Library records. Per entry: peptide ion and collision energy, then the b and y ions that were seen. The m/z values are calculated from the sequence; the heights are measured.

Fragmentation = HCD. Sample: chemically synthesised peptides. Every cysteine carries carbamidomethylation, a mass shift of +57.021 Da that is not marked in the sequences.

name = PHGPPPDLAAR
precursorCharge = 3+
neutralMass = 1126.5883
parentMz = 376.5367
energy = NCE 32
ProductMz	Relative intensity	ion
811.410	20	b8
739.410	40	y7
698.326	160	b7
642.357	789	y6
545.304	759	y5
486.246	350	b5
430.277	999	y4
389.193	699	b4
370.208	40	y7++
349.666	50	b7++
321.682	50	y6++
317.193	899	y3
292.140	599	b3
246.156	310	y2
243.627	210	b5++
235.119	490	b2
195.100	30	b4++
175.119	509	y1

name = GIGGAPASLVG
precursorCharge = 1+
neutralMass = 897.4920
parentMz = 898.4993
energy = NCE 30
ProductMz	Relative intensity	ion
823.467	100	b10
728.394	20	y9
724.399	190	b9
614.351	50	y7
611.315	220	b8
543.314	999	y6
524.283	160	b7
453.246	60	b6
375.224	40	y4
356.193	200	b5
285.156	30	b4
228.134	20	b3
175.108	60	y2
171.113	10	b2

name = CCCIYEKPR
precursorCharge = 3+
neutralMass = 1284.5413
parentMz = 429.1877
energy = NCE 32
ProductMz	Relative intensity	ion
965.487	30	y7
805.457	170	y6
692.373	869	y5
594.183	100	b4
563.263	220	y8++
529.309	759	y4
483.247	330	y7++
481.099	360	b3
403.232	180	y6++
400.267	569	y3
346.690	350	y5++
321.069	380	b2
272.172	999	y2
265.158	20	y4++
200.637	30	y3++
175.119	300	y1

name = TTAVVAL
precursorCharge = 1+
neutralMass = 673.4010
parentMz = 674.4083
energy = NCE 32
ProductMz	Relative intensity	ion
543.314	50	b6
472.277	210	b5
373.208	999	b4
274.140	769	b3
203.139	120	y2
203.103	110	b2

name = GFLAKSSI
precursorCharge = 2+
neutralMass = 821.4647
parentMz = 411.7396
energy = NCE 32
ProductMz	Relative intensity	ion
691.377	30	b7
618.382	579	y6
505.298	999	y5
434.261	559	y4
389.218	20	b4
383.229	20	y7++
318.181	100	b3
309.695	50	y6++
306.166	80	y3
219.134	60	y2
205.097	450	b2
132.102	150	y1